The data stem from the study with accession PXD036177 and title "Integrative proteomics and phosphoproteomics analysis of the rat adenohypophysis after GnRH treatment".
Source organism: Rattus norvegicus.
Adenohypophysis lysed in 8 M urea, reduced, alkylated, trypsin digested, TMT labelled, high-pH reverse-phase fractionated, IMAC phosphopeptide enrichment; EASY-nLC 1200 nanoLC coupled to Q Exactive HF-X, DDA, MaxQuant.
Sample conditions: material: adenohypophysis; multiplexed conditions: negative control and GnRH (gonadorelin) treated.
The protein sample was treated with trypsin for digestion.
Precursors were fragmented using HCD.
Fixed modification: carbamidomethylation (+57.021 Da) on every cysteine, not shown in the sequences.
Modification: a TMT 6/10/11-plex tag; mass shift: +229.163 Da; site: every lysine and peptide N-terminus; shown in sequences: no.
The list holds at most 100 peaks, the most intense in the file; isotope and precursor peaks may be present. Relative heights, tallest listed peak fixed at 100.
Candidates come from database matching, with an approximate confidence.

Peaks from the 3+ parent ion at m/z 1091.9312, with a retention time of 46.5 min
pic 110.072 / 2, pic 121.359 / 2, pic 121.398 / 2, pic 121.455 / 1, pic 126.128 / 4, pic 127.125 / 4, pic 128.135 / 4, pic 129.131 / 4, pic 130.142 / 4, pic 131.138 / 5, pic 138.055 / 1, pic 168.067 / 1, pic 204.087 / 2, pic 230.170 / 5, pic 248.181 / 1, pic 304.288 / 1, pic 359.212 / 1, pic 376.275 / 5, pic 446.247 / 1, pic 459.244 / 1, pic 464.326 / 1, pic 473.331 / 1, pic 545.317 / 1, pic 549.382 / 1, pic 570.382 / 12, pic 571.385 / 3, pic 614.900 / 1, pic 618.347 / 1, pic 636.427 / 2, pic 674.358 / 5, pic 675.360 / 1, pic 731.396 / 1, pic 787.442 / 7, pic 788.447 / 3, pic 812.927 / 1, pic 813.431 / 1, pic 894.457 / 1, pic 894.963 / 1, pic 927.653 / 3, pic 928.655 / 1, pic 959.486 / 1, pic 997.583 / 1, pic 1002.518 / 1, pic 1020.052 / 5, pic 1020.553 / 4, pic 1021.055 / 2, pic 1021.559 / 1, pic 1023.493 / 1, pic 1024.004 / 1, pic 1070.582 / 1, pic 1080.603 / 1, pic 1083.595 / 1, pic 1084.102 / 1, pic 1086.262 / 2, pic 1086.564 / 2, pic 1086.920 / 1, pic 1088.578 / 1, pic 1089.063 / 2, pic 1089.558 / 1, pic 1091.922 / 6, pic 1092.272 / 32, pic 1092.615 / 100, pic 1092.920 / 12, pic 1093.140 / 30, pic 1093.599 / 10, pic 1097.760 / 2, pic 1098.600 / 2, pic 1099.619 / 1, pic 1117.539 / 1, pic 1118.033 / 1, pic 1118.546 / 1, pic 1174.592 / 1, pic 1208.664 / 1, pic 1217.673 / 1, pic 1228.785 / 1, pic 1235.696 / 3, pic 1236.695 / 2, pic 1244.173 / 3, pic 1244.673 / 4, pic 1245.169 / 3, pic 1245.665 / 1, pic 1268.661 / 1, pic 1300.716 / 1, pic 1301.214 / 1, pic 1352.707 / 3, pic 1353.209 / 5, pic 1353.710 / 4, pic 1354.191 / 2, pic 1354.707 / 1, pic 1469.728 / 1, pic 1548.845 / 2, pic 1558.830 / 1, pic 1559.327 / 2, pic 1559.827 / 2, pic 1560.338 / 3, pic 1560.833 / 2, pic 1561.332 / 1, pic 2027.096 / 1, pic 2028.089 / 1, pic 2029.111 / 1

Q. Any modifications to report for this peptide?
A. Negative.

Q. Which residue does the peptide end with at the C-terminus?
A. That is lysine (K).

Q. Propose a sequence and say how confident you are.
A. ESVELPLTHPEYYEEMGIKPPK [confident]

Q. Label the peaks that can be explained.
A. {"376.275": "y1", "473.331": "y2", "570.382": "y3", "927.653": "y4", "464.326": "y4²⁺", "1097.760": "y6", "549.382": "y6²⁺", "1228.785": "y7", "614.900": "y7²⁺", "1020.052": "y13²⁺", "1088.578": "y14²⁺", "1244.173": "y17²⁺", "1300.716": "y18²⁺", "359.212": "b1", "446.247": "b2", "545.317": "b3", "674.358": "b4", "787.442": "b5", "997.583": "b7", "1235.696": "b9", "618.347": "b9²⁺", "731.396": "b11²⁺", "812.927": "b12²⁺", "894.457": "b13²⁺", "1023.493": "b15²⁺", "1117.539": "b17²⁺", "1352.707": "b19²⁺", "1080.603": "b8-H2O", "1217.673": "b9-H2O", "1086.262": "parent-NH3³⁺", "110.072": "immonium H", "230.170": "intact tag", "126.128": "tag reporter", "127.125": "tag reporter", "128.135": "tag reporter", "129.131": "tag reporter", "130.142": "tag reporter", "131.138": "tag reporter", "571.385": "y3+i", "675.360": "b4+i", "788.447": "b5+i", "813.431": "b12²⁺+i", "894.963": "b13²⁺+i", "928.655": "y4+i", "1020.553": "y13²⁺+i", "1021.055": "y13²⁺+2i", "1021.559": "y13²⁺+3i", "1118.033": "b17²⁺+i", "1236.695": "b9+i", "1244.673": "y17²⁺+i", "1245.169": "y17²⁺+2i", "1245.665": "y17²⁺+3i", "1301.214": "y18²⁺+i", "1353.209": "b19²⁺+i", "1353.710": "b19²⁺+2i"}

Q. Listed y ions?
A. y1, y2, y3, y4, y6, y7, y13, y14, y17 and y18.

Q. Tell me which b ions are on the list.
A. b1, b2, b3, b4, b5, b7, b9, b11, b12, b13, b15, b17 and b19.

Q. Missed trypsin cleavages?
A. None were missed.